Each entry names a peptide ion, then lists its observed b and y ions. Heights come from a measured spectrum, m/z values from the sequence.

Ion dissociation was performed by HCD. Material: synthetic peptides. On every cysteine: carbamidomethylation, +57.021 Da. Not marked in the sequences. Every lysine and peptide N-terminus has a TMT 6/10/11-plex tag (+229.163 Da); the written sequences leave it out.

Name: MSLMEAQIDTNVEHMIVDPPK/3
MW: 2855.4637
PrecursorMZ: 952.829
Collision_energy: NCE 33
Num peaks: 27
361.211 30 b1
376.276 240 y1
448.243 10 b2
473.328 80 y2
561.327 30 b3
570.381 999 y3
583.334 20 y8(2+)
685.408 50 y4
692.367 30 b4
784.477 40 y5
804.935 20 y12(2+)
821.410 50 b5
892.447 50 b6
897.561 40 y6
914.942 120 b14(2+)
980.462 90 b15(2+)
1020.506 60 b7
1028.601 20 y7
1037.005 50 b16(2+)
1086.539 20 b17(2+)
1133.590 20 b8
1144.052 80 b18(2+)
1165.660 10 y8
1248.617 40 b9
1463.707 10 b11
1562.776 10 b12
1691.818 20 b13

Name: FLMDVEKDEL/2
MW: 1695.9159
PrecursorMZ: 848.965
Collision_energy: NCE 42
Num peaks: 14
377.239 849 b1
490.323 480 b2
621.363 200 b3
661.383 40 b7(2+)
718.897 140 b8(2+)
733.429 180 y4
736.390 999 b4
835.459 140 b5
862.472 120 y5
961.540 170 y6
964.501 180 b6
1076.567 90 y7
1207.608 130 y8
1320.692 50 y9

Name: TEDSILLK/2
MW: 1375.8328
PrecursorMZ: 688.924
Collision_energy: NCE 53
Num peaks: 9
331.218 210 b1
376.276 230 y1
460.260 200 b2
489.360 90 y2
575.287 999 b3
602.444 40 y3
662.319 380 b4
775.404 60 b5
888.488 10 b6

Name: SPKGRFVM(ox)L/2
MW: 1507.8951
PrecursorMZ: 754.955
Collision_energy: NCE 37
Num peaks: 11
279.137 21 y2
317.202 999 b1
492.821 372 b5(2+)
566.356 138 b6(2+)
596.857 170 y8(2+)
615.890 351 b7(2+)
689.407 191 b8(2+)
738.397 32 y6
771.513 42 b3
828.534 42 b4
1192.707 96 y8

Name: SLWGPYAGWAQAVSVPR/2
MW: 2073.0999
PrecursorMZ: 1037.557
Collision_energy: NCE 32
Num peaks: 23
175.119 48 y1
272.172 380 y2
317.202 571 b1
371.240 95 y3
430.286 999 b2
458.272 190 y4
557.341 48 y5
616.366 714 b3
628.378 95 y6
673.387 523 b4
756.436 95 y7
827.473 95 y8
933.503 143 b6
1004.540 190 b7
1013.553 48 y9
1061.562 95 b8
1070.574 238 y10
1141.611 95 y11
1247.641 48 b9
1318.678 48 b10
1401.727 143 y13
1458.749 285 y14
1644.828 95 y15

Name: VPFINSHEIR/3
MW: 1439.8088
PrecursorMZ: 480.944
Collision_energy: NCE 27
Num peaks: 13
175.119 77 y1
277.656 230 y4(2+)
288.203 307 y2
321.172 230 y5(2+)
329.239 538 b1
378.193 230 y6(2+)
417.246 230 y3
554.305 230 y4
573.360 999 b3
577.314 77 b8(2+)
641.337 230 y5
686.444 230 b4
755.379 384 y6

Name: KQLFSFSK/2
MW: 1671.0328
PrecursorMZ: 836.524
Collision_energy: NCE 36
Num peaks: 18
376.276 569 y1
463.308 529 y2
488.323 70 b4(2+)
531.839 80 b5(2+)
587.428 999 b1
605.373 60 b6(2+)
610.376 320 y3
648.889 50 b7(2+)
697.408 609 y4
715.487 759 b2
828.571 589 b3
844.477 519 y5
957.561 380 y6
975.639 539 b4
1062.671 340 b5
1085.619 539 y7
1209.740 250 b6
1296.772 200 b7